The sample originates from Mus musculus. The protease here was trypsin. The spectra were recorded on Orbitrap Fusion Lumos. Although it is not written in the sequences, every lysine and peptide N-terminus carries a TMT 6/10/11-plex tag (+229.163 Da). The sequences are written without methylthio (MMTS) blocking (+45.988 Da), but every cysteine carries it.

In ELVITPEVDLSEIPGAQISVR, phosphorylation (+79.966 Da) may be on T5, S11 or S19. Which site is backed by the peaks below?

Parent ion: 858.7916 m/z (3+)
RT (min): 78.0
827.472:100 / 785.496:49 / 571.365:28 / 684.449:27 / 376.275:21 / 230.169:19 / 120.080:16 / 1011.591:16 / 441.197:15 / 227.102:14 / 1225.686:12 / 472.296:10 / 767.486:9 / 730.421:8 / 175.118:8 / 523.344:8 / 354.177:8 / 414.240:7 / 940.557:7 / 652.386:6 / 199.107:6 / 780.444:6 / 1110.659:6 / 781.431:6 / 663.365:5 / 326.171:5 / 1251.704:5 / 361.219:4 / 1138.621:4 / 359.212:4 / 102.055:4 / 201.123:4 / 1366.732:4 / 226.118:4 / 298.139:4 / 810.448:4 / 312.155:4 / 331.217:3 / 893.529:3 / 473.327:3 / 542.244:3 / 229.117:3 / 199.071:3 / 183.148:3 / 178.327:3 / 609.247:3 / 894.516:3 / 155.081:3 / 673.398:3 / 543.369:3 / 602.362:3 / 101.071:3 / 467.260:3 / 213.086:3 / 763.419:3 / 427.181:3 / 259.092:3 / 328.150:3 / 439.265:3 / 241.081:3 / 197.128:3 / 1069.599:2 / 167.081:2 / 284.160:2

b5 at 785.496, b7 at 1011.591 and b9 at 1225.686 can be explained by S11 but not by T5. Fits S11, not S19: y8^2+ at 414.240, y7 at 730.421 and y8 at 827.472. The site turns out to be S11: ELVITPEVDLS(ph)EIPGAQISVR.

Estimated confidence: 0.99
Annotation: 101.071 immonium Q, 102.055 immonium E, 155.081 int(PG), 175.118 y1, 199.107 int(TP), 201.123 int(IS), 226.118 int(PGA), 227.102 int(PE), 229.117 int(EV), 230.169 intact tag, 326.171 int(PEV), 328.150 int(TPE), 331.217 a1, 354.177 int(PGAQ), 359.212 b1, 361.219 y3, 414.240 y8^2+, 441.197 int(PEVD), 467.260 int(PGAQI), 472.296 b2, 543.369 a3, 571.365 b3, 602.362 y5, 673.398 y6, 684.449 b4, 730.421 y7, 767.486 b5-H2O, 785.496 b5, 810.448 y8-NH3, 827.472 y8, 940.557 y9, 1011.591 b7, 1069.599 y10, 1110.659 b8, 1138.621 y11-H3PO4, 1225.686 b9, 1251.704 y12-H3PO4, 1366.732 y13-H3PO4